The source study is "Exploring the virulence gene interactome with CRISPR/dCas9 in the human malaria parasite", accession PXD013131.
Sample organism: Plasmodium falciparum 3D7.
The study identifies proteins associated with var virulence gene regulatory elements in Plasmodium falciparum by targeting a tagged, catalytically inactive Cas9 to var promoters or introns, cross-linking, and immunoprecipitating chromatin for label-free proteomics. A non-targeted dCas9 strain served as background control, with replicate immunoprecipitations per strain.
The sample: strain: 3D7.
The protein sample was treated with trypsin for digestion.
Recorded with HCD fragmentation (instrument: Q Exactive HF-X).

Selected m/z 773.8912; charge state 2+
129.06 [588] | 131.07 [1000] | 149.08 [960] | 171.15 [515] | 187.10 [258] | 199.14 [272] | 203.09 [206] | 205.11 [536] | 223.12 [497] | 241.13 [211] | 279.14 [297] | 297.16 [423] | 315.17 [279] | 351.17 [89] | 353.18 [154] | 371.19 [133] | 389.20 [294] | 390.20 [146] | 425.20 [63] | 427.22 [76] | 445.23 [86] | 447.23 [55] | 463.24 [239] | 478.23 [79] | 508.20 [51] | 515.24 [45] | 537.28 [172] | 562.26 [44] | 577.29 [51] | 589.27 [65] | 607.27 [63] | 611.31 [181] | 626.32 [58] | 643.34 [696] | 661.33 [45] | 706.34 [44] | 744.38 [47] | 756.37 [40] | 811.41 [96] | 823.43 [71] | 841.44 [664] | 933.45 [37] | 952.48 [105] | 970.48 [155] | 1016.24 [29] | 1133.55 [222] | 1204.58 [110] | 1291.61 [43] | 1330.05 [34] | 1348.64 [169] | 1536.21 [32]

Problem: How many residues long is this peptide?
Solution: 15 residues in total.

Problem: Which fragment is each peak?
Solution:
  171.15 a2+
  199.14 b2+
  315.17 internal VGSA
  353.18 internal PTPG
  390.20 y3+
  425.20 internal EPTP
  577.29 b6+
  626.32 y6-NH3+
  643.34 y6+
  706.34 b7+
  744.38 y7+
  823.43 y8-H2O+
  841.44 y8+
  952.48 y9-H2O+
  970.48 y9+
  1133.55 y10+
  1204.58 y11+
  1291.61 y12+
  1348.64 y13+

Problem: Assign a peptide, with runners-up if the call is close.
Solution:
1) VVGSAYEPTPGVNEK, probability 0.99

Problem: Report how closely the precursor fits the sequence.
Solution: We calculate m/z 773.8910, so the error is +0.2 ppm.

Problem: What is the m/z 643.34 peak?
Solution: The ion y6+ gives the peak at m/z 643.34; it corresponds to the last 6 residues (PGVNEK), charge 1+.

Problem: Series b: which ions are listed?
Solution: b2, b6 and b7.

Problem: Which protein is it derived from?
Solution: hydroxyacylglutathione hydrolase (PF3D7_0406400, C0H490), residues 79 to 93.